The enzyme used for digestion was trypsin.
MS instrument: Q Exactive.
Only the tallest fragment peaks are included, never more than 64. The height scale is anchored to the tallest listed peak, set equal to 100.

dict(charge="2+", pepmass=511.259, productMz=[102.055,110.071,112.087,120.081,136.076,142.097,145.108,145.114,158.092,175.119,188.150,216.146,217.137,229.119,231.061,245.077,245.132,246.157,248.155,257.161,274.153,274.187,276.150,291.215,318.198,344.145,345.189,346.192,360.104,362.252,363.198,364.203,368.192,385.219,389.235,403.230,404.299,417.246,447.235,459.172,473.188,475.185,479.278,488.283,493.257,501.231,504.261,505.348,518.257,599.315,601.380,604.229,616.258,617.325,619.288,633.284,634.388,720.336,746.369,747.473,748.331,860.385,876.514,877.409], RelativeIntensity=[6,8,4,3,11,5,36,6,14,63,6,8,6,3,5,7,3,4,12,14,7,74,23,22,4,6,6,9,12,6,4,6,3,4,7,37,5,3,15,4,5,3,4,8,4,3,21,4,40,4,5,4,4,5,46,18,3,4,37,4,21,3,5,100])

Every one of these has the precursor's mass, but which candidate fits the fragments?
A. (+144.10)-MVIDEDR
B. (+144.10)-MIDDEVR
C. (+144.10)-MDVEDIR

Pick B, (+144.10)-MIDDEVR. Tally of matched b and y ions: 3 for A, 11 for B and 5 for C.

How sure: 99%
Identified fragments: 102.055 imm(E), 112.087 imm(R-NH3), 145.108 tag ion, 158.092 y1-NH3, 175.119 y1, 229.119 internal-ID, 231.061 internal-DD, 245.077 internal-DE, 248.155 a1, 257.161 y2-NH3, 274.187 y2, 276.150 b1, 344.145 internal-IDD, 360.104 internal-DDE, 385.219 y3-H2O, 389.235 b2, 403.230 y3, 459.172 internal-DDEV, 473.188 internal-IDDE, 501.231 y4-NH3, 504.261 b3, 518.257 y4, 616.258 y5-NH3, 619.288 b4, 633.284 y5, 720.336 a5, 746.369 y6, 748.331 b5